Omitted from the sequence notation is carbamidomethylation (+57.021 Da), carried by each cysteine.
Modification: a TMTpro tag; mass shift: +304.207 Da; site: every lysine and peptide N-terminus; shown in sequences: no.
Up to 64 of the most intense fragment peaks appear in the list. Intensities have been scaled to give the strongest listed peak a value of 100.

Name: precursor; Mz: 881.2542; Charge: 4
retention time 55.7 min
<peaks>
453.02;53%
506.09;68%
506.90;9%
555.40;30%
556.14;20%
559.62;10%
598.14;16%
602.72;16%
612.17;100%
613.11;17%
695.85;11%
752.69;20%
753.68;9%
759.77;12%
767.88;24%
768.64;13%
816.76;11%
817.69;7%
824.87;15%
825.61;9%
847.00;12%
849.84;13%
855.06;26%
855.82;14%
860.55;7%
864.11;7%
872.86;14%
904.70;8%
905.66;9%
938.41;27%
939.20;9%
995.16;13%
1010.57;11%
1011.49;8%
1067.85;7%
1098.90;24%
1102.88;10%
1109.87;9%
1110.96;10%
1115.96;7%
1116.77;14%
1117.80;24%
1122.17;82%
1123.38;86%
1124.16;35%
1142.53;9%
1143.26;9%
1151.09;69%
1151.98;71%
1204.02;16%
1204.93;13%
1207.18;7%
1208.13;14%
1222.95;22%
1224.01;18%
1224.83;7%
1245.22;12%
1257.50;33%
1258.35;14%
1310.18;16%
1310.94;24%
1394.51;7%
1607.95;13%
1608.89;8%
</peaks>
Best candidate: KGTDVLPSQIDQQNSVSPDTPVRK [firm, 99%]
Modifications: only the fixed ones
Molecular formula: C134[13C]21H260N36[15N]6O49
Precursor mass error: +5.8 ppm
Matched intensity: 40%
Bonds covered: 9 of 23
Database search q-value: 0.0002
Measured neutral mass: 3520.988 Da
Matched peaks:
m/z 453.02: y5(2+)
m/z 506.09: b4(2+)
m/z 555.40: b5(2+)
m/z 612.17: b6(2+)
m/z 752.69: y11(2+)
m/z 767.88: b9(2+) or y18(3+)
m/z 816.76: y12(2+)
m/z 824.87: b10(2+)
m/z 904.70: y5
m/z 938.41: y14(2+)
m/z 1010.57: b4
m/z 1011.49: b4 isotope
m/z 1109.87: b5
m/z 1110.96: b15(2+)
m/z 1116.77: y7
m/z 1151.09: y18(2+)
m/z 1207.18: y19(2+)
m/z 1222.95: b6
m/z 1224.01: b6 isotope
m/z 1310.18: b19(2+)

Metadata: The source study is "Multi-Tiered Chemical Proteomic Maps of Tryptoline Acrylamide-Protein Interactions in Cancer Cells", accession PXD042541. Sample species: Homo sapiens. Enzyme: trypsin. Method used for fragmentation: CID. Fragment masses are of low resolution, good to about 0.5 m/z.